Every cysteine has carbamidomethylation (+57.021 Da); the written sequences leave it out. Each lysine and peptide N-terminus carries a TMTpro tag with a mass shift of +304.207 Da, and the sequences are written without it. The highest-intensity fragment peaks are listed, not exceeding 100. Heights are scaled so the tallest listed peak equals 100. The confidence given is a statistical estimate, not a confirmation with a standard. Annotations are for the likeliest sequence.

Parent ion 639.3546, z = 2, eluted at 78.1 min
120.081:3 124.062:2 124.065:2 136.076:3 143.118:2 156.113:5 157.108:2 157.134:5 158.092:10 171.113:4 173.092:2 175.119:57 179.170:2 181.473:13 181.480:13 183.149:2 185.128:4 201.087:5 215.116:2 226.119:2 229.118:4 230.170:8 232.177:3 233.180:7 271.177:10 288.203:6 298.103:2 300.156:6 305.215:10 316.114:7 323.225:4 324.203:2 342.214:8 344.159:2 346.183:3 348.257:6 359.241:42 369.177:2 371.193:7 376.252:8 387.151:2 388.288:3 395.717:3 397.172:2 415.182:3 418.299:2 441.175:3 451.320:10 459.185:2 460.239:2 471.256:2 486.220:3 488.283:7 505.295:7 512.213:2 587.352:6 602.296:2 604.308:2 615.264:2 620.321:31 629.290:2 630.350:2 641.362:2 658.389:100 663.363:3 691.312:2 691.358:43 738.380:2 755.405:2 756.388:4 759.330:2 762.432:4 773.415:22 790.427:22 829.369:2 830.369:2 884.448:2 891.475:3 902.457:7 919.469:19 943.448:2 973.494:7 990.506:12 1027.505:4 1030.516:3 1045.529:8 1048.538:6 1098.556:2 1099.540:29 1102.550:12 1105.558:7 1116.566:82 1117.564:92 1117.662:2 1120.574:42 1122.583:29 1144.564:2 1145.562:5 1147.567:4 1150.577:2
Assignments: 143.118 int. AV-CO, 157.108 y1-H2O, 157.134 int. AI-CO, 158.092 y1-NH3, 171.113 int. AV, 173.092 int. EA-CO, 175.119 y1, 185.128 int. AI, 201.087 int. EA, 229.118 int. VE, 271.177 y2-NH3, 288.203 y2, 298.103 int. EDA-H2O, 300.156 int. AVE, 305.215 cleaved tag, 316.114 int. EDA, 342.214 y3-NH3, 348.257 a1, 359.241 y3, 371.193 int. AVEA, 376.252 b1, 415.182 int. EDAV, 471.256 y4-NH3, 488.283 y4, 505.295 b2, 587.352 y5, 620.321 b3, 630.350 prec-H2O^2+, 641.362 y6-NH3, 658.389 y6, 663.363 a4, 691.358 b4, 755.405 y7-H2O, 756.388 y7-NH3, 762.432 a5, 773.415 y7, 790.427 b5, 884.448 y8-H2O, 891.475 a6, 902.457 y8, 919.469 b6, 990.506 b7
ID: AEDAVEAIR, almost certain
Modifications: only the fixed ones; Chemical formula: C48[13C]7H93N13[15N]2O19; Theoretical neutral mass: 1276.6948 Da; Precursor error: -0.1 ppm; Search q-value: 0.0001; Observed mass: 1276.695 Da; Order not shown by the fragments: none

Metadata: The study's record names Homo sapiens and Mus musculus. The sample: run type: fraction series; material: hippocampus; tmt channels: wild type and Crbn knockout mice (4 each); fraction: 7. The protease here was trypsin. These are HCD spectra acquired on Orbitrap Eclipse.